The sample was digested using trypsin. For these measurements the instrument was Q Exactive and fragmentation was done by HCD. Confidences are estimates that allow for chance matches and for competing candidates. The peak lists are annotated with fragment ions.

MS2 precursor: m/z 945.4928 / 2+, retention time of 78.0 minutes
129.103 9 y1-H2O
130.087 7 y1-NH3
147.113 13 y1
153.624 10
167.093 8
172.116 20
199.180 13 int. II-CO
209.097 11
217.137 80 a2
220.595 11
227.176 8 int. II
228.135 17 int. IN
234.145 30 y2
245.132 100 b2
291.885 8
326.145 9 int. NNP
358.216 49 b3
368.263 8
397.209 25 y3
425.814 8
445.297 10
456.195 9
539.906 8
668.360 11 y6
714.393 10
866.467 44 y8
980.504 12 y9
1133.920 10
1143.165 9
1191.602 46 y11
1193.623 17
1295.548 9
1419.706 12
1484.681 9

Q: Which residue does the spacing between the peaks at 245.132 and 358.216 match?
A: Between the peaks lies a gap of 113.084, matching leucine or isoleucine (L/I), for which the residue mass is 113.084.

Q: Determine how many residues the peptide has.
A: 17 residues in total.

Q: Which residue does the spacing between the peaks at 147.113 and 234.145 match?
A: Subtraction gives 87.032, which matches the residue mass of serine (S) (87.032).

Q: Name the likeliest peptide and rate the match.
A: MIIINNPNNPTGTIYSK
How sure: 99%

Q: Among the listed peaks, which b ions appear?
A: b2 and b3.